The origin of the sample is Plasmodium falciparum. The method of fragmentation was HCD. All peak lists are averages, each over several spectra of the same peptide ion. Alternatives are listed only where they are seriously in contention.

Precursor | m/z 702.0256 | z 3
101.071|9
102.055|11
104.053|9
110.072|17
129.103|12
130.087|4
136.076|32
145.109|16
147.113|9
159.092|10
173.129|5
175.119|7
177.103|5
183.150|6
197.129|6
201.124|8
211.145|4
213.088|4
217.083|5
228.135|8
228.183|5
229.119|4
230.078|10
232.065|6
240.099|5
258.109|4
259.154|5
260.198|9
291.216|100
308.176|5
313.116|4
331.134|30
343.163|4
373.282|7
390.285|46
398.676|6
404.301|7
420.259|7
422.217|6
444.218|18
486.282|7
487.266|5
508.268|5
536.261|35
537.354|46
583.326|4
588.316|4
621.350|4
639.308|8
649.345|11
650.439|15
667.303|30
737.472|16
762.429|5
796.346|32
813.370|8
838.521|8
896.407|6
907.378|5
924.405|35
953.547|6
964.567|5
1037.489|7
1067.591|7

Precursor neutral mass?
M = (m/z − 1.00728) × 3 = 2103.055 Da.

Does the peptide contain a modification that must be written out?
Yes, the following: an iTRAQ 4-plex tag on the N-terminus and an iTRAQ 4-plex tag on K15.

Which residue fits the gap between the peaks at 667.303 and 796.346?
The distance between the peaks is 129.043, which fits the residue mass of glutamate (E), 129.043.

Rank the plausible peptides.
{"[iTRAQ4plex]-YNNMEQINDTSLFVK[iTRAQ4plex]": "99%"}

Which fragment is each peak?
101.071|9 [Imm-Q]
102.055|11 [Imm-E]
104.053|9 [Imm-M]
110.072|17 [?]
129.103|12 [?]
130.087|4 [?]
136.076|32 [Imm-Y]
145.109|16 [tag ion]
147.113|9 [?]
159.092|10 [?]
173.129|5 [int(SL-CO)]
175.119|7 [?]
177.103|5 [?]
183.150|6 [?]
197.129|6 [?]
201.124|8 [int(SL)]
211.145|4 [?]
213.088|4 [?]
217.083|5 [int(DT)]
228.135|8 [int(IN)]
228.183|5 [?]
229.119|4 [?]
230.078|10 [int(ND)]
232.065|6 [?]
240.099|5 [int(EQ-H2O)]
258.109|4 [int(EQ)]
259.154|5 [?]
260.198|9 [?]
291.216|100 [y1+]
308.176|5 [b1+]
313.116|4 [?]
331.134|30 [?]
343.163|4 [int(IND)]
373.282|7 [?]
390.285|46 [y2+]
398.676|6 [?]
404.301|7 [?]
420.259|7 [?]
422.217|6 [b2+]
444.218|18 [int(INDT)]
486.282|7 [?]
487.266|5 [?]
508.268|5 [a3+]
536.261|35 [b3+]
537.354|46 [y3+]
583.326|4 [?]
588.316|4 [?]
621.350|4 [?]
639.308|8 [a4+]
649.345|11 [?]
650.439|15 [y4+]
667.303|30 [b4+]
737.472|16 [y5+]
762.429|5 [?]
796.346|32 [b5+]
813.370|8 [?]
838.521|8 [y6+]
896.407|6 [a6+]
907.378|5 [b6-NH3+]
924.405|35 [b6+]
953.547|6 [y7+]
964.567|5 [?]
1037.489|7 [b7+]
1067.591|7 [y8+]